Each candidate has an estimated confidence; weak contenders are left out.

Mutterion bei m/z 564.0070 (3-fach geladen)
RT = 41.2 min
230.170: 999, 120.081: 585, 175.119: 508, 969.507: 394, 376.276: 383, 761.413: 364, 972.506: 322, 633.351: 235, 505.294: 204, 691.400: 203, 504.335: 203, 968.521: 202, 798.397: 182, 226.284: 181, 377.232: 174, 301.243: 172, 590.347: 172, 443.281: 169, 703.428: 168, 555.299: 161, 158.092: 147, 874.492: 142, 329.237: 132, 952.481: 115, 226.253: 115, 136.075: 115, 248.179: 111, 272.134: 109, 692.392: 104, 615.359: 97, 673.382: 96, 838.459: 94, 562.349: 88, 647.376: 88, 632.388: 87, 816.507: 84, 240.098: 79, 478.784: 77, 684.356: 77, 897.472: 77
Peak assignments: 376.276 (y1 +K(tmt)), 504.335 (y2 +Q), 632.388 (y3 +Q), 703.428 (y4 +A), 816.507 (y5 +L), 377.232 (b1 +(tmt)-F), 505.294 (b2 +Q), 633.351 (b3 +Q), 761.413 (b4 +Q), 874.492 (b5 +I), 615.359 (y3-NH3), 120.081 (Imm-F), 230.170 (tag ion)
Candidate peptides:
* (tmt)-FQQQILAQQK(tmt) - firm
Modified residues: a TMT 6/10/11-plex tag on the N-terminus and a TMT 6/10/11-plex tag on K10
Chemical formula: C71[13C]8H130N18[15N]2O20
Theoretical neutral mass: 1688.9979 Da
Intensity explained: 46%
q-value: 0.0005
From protein: Serine/threonine-protein kinase TAO3 (TAOK3, Q9H2K8)
Species: Homo sapiens
Neutral mass: 1688.999 Da
Stretches of unproven order: none

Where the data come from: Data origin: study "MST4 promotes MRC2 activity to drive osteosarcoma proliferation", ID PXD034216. Organism of origin: Homo sapiens. Proteins were cut into peptides with trypsin. The mass spectrometer used was Orbitrap Fusion, with HCD as the fragmentation method.